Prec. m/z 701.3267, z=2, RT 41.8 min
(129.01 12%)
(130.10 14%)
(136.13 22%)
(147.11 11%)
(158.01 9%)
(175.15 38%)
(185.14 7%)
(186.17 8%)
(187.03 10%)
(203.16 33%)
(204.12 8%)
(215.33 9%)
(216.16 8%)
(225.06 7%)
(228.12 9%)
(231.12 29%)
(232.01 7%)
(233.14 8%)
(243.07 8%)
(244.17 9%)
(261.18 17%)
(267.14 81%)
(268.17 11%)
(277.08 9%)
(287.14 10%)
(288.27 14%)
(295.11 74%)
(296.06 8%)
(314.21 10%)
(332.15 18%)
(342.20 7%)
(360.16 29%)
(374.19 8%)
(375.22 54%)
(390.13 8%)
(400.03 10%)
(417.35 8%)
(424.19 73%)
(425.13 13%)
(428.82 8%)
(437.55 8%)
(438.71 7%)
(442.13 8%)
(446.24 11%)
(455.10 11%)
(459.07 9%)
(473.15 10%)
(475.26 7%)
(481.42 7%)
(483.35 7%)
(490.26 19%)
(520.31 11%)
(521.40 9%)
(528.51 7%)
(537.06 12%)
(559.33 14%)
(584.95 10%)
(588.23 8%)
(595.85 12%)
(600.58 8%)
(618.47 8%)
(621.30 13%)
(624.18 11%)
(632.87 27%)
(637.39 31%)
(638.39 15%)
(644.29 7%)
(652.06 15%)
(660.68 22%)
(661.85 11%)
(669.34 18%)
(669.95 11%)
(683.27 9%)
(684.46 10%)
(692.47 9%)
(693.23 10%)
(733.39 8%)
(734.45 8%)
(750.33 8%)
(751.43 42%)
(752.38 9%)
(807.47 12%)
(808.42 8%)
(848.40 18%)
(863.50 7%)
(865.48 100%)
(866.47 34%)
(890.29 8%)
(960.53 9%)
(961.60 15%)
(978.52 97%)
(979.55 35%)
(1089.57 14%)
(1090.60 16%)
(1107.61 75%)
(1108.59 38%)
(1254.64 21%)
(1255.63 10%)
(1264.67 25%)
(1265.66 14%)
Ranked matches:
1. M(+15.99)FELNNFDSIR - high, 99%
Mods: oxidation on M1; Chemical formula: C61H92N16O20S; Monoisotopic mass: 1400.6395 Da; Bonds covered: 10 of 10; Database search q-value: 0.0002; Protein: DNA-directed RNA polymerase subunit beta' (rpoC, B8I5N3); Measured neutral mass: 1400.639 Da
Marked peaks:
- 175.15: y1
- 288.27: y2
- 375.22: y3
- 490.26: y4
- 637.39: y5
- 751.43: y6
- 865.48: y7
- 978.52: y8
- 1107.61: y9
- 1254.64: y10
- 295.11: b2
- 424.19: b3
- 733.39: y6-18
- 848.40: y7-17
- 960.53: y8-18
- 1089.57: y9-18
- 277.08: b2-18
- 267.14: a2
- 692.47: parent-18^2
- 425.13: b3 M+1
- 638.39: y5 M+1
- 752.38: y6 M+1
- 866.47: y7 M+1
- 979.55: y8 M+1
- 1108.59: y9 M+1
- 1255.63: y10 M+1

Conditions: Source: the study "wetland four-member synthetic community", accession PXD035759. Sample details: organism: Ruminiclostridium cellulolyticum + Desulfovibrio vulgaris + Methanospirillum hungatei + Methanosaeta concilii; strain: H10 + Hildenborough + JF-1 + GP6; material: cells (quad-culture cell pellet); medium: modified VM medium with 10 g/L cellulose. The enzyme used for digestion was trypsin. Mass spectrometer: LTQ Orbitrap Elite. Fragmentation method: HCD. Expect fragment mass errors of up to 0.5 m/z.